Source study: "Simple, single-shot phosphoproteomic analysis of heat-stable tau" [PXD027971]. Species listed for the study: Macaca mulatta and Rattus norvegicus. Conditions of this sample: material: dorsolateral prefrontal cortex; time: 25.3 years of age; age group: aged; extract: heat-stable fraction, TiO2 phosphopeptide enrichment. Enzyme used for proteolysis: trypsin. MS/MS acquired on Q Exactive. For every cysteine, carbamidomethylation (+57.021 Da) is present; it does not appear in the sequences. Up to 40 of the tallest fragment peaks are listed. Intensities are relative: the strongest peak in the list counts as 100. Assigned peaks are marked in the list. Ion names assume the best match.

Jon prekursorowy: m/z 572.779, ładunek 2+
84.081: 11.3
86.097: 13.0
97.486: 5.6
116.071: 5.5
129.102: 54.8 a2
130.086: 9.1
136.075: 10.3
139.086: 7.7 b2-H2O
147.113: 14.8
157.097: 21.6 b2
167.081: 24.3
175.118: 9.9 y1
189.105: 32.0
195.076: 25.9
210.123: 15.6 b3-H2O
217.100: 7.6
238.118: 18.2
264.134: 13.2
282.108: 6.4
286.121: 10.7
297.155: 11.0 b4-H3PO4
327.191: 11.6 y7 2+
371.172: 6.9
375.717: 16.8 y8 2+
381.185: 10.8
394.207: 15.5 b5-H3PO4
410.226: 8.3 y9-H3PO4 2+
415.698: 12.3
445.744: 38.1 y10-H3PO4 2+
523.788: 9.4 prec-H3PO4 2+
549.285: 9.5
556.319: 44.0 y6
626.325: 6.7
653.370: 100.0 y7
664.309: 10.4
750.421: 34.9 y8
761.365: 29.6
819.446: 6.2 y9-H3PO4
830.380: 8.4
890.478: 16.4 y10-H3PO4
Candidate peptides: {"GVAS[Phospho]PPPGGAVR": "99%"}
Theoretical neutral mass: 1143.5438 Da; Protein match: Proline-rich transmembrane protein 3 (PRRT3, F7HJU3); Position in protein: 839-850; Precursor neutral mass: 1143.543 Da